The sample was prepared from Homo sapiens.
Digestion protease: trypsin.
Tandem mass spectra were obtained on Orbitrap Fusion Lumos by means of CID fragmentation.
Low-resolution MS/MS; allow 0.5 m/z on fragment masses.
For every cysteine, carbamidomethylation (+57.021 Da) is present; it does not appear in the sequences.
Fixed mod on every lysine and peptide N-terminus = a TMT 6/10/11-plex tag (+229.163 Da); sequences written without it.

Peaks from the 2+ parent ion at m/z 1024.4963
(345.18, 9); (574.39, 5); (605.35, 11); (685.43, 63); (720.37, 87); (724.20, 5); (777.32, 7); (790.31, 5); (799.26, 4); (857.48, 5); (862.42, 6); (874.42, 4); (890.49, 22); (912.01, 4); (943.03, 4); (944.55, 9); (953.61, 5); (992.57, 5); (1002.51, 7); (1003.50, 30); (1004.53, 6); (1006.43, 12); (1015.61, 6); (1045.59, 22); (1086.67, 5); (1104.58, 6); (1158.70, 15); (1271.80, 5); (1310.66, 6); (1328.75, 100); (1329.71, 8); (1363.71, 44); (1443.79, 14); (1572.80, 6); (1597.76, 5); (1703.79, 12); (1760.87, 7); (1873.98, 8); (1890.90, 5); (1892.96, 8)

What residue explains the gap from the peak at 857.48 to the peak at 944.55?
Gap: 87.07 | Match: serine (S) | Residue mass: 87.03

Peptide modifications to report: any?
No.

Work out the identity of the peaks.
345.18 -> b1; 605.35 -> b3; 685.43 -> y5; 720.37 -> b4; 777.32 -> b5; 857.48 -> y7; 862.42 -> a6; 890.49 -> b6; 944.55 -> y8; 1003.50 -> b7; 1004.53 -> b7 isotope; 1015.61 -> prec-18^2+; 1045.59 -> y9; 1086.67 -> b8-18; 1104.58 -> b8; 1158.70 -> y10; 1271.80 -> y11; 1310.66 -> y12-18; 1328.75 -> y12; 1329.71 -> y12 isotope; 1363.71 -> b11; 1443.79 -> y13; 1572.80 -> y14; 1597.76 -> b13; 1703.79 -> y15; 1760.87 -> b14; 1873.98 -> b15

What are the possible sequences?
DMEDGLITSGDSFYIR, very strong